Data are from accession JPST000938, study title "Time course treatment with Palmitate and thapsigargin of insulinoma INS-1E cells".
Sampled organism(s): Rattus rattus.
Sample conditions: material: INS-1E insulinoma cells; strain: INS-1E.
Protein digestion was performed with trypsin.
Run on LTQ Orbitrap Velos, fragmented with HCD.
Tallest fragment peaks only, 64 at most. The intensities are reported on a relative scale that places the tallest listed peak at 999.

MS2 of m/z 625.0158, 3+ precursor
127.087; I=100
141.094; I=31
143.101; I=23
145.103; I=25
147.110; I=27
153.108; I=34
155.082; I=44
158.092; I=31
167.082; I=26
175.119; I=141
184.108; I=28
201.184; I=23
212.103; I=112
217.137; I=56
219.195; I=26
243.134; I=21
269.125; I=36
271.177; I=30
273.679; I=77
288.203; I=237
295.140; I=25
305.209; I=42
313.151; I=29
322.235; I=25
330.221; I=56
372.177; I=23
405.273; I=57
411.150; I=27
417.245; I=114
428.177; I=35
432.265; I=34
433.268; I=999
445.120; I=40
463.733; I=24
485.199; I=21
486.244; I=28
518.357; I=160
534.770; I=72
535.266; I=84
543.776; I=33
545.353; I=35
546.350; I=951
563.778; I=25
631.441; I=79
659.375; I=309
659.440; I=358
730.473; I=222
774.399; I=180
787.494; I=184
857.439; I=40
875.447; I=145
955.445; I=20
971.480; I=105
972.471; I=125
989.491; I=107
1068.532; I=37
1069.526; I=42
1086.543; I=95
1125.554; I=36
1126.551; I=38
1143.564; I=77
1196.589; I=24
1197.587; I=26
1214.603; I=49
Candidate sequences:
- (+304.21)-QLLAGPNTDLEELR	firm, 99%
Chemical formula: C74[13C]7H137N22[15N]O27
Share of listed intensity explained: 90%
Bonds covered: 12 of 13
Neutral mass: 1872.026 Da
Residues the ladder does not order: L10-E11
Fragment assignments:
* 433.268 = b1
* 546.350 = b2
* 659.440 = b3
* 659.375 = y5
* 288.203 = y2
* 730.473 = b4
* 787.494 = b5
* 774.399 = y6
* 518.357 = a2
* 875.447 = y7
* 175.119 = y1
* 972.471 = y8-NH3
* 417.245 = y3
* 212.103 = internal PN
* 989.491 = y8
* 971.480 = y8-H2O
* 127.087 = internal GP-CO
* 1086.543 = y9
* 535.266 = y9-NH3 2+
* 631.441 = a3
* 1143.564 = y10
* 534.770 = y9-H2O 2+
* 405.273 = a1
* 1214.603 = y11
* 155.082 = internal GP
* 1069.526 = y9-NH3
* 305.209 = cleaved tag
* 857.439 = y7-H2O
* 1126.551 = y10-H2O iso1
* 1068.532 = y9-H2O
* 269.125 = internal GPN
* 1125.554 = y10-H2O
* 428.177 = internal PNTD
* 543.776 = y9 2+
* 158.092 = y1-NH3
* 271.177 = y2-NH3
* 313.151 = internal PNT
* 486.244 = y8-H2O 2+
* 184.108 = internal PN-CO
* 1197.587 = y11-H2O iso1
* 295.140 = internal PNT-H2O
* 563.778 = y10-NH3 2+
* 1196.589 = y11-H2O
* 372.177 = internal LEE
* 243.134 = internal LE